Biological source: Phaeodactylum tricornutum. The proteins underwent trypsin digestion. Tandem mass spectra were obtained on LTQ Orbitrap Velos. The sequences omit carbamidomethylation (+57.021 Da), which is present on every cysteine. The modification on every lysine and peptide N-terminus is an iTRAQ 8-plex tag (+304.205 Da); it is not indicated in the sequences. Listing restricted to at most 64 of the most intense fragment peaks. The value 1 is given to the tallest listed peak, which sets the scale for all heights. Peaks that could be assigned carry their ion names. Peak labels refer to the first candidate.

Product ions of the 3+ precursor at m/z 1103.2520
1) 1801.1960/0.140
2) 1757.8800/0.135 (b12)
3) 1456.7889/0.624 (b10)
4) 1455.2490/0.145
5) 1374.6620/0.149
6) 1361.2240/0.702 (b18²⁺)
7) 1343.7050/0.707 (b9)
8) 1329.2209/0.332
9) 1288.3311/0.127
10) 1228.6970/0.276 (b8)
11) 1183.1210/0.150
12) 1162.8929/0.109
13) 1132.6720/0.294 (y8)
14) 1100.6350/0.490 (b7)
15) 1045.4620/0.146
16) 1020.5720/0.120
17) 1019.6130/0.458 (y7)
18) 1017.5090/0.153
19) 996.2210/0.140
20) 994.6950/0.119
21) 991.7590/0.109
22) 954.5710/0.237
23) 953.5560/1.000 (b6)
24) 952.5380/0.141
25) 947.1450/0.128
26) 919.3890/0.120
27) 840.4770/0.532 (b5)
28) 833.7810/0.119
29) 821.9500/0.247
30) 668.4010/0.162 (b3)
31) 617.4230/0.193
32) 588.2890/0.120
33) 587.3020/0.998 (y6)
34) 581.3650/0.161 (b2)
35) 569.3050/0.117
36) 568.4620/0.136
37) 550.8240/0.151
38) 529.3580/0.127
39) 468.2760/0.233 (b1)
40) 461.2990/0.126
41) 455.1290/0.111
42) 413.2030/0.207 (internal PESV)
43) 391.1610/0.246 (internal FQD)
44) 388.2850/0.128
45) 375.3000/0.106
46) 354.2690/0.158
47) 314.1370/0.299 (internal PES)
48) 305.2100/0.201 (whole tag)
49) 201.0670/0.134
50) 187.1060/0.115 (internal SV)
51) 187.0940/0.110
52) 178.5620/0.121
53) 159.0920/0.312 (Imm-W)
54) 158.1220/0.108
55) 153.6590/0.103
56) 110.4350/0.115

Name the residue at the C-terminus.
The residue is valine (V).

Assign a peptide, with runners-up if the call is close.
YLSTALFQDLWDEM[Oxidation]AALKPESVGV
Conf.: near certain, 99%

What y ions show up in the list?
y6, y7 and y8.

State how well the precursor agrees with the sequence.
Computed m/z 1103.2509, giving +1.0 ppm error.